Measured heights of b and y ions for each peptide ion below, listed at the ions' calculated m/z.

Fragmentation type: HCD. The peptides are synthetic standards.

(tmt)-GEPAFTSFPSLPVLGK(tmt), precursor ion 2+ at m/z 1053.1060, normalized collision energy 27
287.1917 4 b1
376.2757 20 y1
416.2343 100 b2
433.2972 39 y2
513.2870 4 b3
520.3393 1 y8(2+)
546.3813 28 y3
584.3242 17 b4
593.8735 1 y9(2+)
645.4497 2 y4
731.3926 27 b5
742.5024 88 y5
832.4402 21 b6
845.4925 19 y14(2+)
855.5865 7 y6
910.0138 3 y15(2+)
919.4723 21 b7
942.6185 4 y7
1039.6713 91 y8
1066.5406 65 b8
1163.5934 2 b9
1186.7397 13 y9
1250.6255 6 b10
1273.7717 16 y10
1363.7096 27 b11
1374.8195 14 y11
1521.8878 7 y12
1559.8307 6 b13
1672.9148 7 b14
1689.9777 20 y14
1729.9363 2 b15

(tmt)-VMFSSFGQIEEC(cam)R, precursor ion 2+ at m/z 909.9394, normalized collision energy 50
175.1190 52 y1
329.2386 100 b1
335.1496 37 y2
460.2791 64 b2
464.1922 11 y3
593.2348 3 y4
607.3475 30 b3
694.3796 24 b4
781.4116 21 b5
928.4800 2 b6
985.5015 4 b7
1113.5601 2 b8

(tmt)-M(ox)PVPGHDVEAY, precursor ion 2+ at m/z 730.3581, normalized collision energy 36
182.0812 6 y1
253.1183 3 y2
377.2056 20 b1
432.7336 15 b6(2+)
474.2584 4 b2
490.2471 100 b7(2+)
539.7812 14 b8(2+)
573.3268 68 b3
604.3026 10 b9(2+)
639.8211 2 b10(2+)
727.4010 25 b5
733.3151 1 y6
864.4599 2 b6
887.3893 4 y8
979.4869 1 b7

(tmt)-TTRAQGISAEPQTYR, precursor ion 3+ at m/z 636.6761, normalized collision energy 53
175.1190 100 y1
294.6870 10 b3(2+)
331.2179 30 b1
338.1823 15 y2
422.7455 20 b6(2+)
432.2656 13 b2
439.2299 12 y3
479.2876 9 b7(2+)
522.8036 36 b8(2+)
558.3221 18 b9(2+)
567.2885 4 y4
622.8434 14 b10(2+)
659.4038 11 b4
664.3413 41 y5
844.4838 4 b6
864.4210 3 y7
951.4531 6 y8
1121.5586 3 y10

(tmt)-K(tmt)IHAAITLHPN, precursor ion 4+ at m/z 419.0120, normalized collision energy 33
133.0608 3 y1
230.1135 37 y2
279.8619 25 b3(3+)
294.2177 10 b1(2+)
303.5409 15 b4(3+)
327.2199 7 b5(3+)
350.7597 40 b2(2+)
364.9146 1 b6(3+)
367.1725 5 y3
398.5972 1 b7(3+)
419.2892 100 b3(2+)
454.8077 34 b4(2+)
480.2565 2 y4
490.3263 44 b5(2+)
546.8683 15 b6(2+)
581.3042 10 y5
587.4281 3 b1
597.3922 14 b7(2+)
653.9342 4 b8(2+)
694.3882 4 y6
700.5121 2 b2
765.4254 2 y7

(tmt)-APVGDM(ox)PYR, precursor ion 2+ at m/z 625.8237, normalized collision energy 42
175.1190 49 y1
301.2073 100 b1
338.1823 3 y2
398.2601 5 b2
435.2350 21 y3
497.3285 13 b3
554.3500 8 b4
582.2704 6 y4
669.3769 65 b5
816.4123 3 b6
950.4400 1 y8

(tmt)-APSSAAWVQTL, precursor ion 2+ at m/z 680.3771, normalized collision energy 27
132.1019 9 y1
233.1496 31 y2
301.2073 5 b1
361.2082 20 y3
460.2766 4 y4
572.3242 3 b4
643.3613 12 b5
646.3559 2 y5
714.3984 100 b6
900.4777 77 b7
999.5461 83 b8
1127.6046 23 b9

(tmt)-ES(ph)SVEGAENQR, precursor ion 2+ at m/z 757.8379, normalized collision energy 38
175.1190 87 y1
303.1775 23 y2
359.2128 97 b1
417.2205 82 y3
526.2112 15 b2
546.2631 15 y4
613.2432 5 b3
617.3002 7 y5
674.3217 100 y6
712.3116 12 b4
803.3642 39 y7
841.3542 16 b5
898.3757 9 b6
902.4326 21 y8
969.4128 6 b7
989.4647 45 y9

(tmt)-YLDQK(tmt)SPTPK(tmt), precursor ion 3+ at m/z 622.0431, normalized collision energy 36
376.2757 2 y1
393.2336 4 b1
473.3285 11 y2
506.3176 2 b2
553.8342 4 b5(2+)
558.3631 1 y6(2+)
597.3502 5 b6(2+)
621.3445 21 b3
622.3923 100 y7(2+)
671.4290 6 y4
679.9058 2 y8(2+)
696.4004 4 b8(2+)
736.4479 4 y9(2+)
749.4031 1 b4
758.4610 4 y5

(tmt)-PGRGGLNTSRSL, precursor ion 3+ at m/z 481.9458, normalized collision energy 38
132.1019 44 y1
219.1339 56 y2
270.6764 44 b3(2+)
327.6979 11 b5(2+)
375.2350 11 y3
384.2444 56 b2
424.2352 11 y8(2+)
441.2614 67 b7(2+)
462.2671 67 y4
491.7852 67 b8(2+)
535.3012 67 b9(2+)
559.3073 11 y11(2+)
563.3148 78 y5
677.3577 100 y6
904.4847 44 y9

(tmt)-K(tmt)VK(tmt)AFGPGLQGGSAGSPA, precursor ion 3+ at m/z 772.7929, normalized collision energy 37
187.1077 100 y2
274.1397 7 y3
522.3809 3 b3(2+)
557.8994 5 b4(2+)
587.4281 4 b1
631.4336 9 b5(2+)
659.9443 12 b6(2+)
686.4965 2 b2
736.9814 18 b8(2+)
793.5235 20 b9(2+)
857.5528 22 b10(2+)
886.0635 8 b11(2+)
914.5742 10 b12(2+)
958.0903 13 b13(2+)
993.6088 6 b14(2+)
1022.1196 13 b15(2+)
1065.6355 13 b16(2+)
1114.7915 2 b4
1261.8600 2 b5
1318.8813 1 b6

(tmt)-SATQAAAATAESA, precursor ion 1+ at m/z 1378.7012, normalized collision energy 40
317.2022 48 b1
388.2393 50 b2
489.2870 60 b3
617.3456 100 b4
688.3827 93 b5
759.4199 62 b6
830.4570 33 b7
901.4941 12 b8

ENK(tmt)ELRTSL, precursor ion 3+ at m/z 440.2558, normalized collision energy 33
132.1019 57 y1
219.1339 13 y2
244.0928 7 b2
301.1790 12 b3(2+)
320.1816 5 y3
476.2827 63 y4
500.2929 12 b6(2+)
538.3373 96 y7(2+)
589.3668 76 y5
594.3327 23 b8(2+)
595.3588 37 y8(2+)
601.3507 100 b3
718.4094 61 y6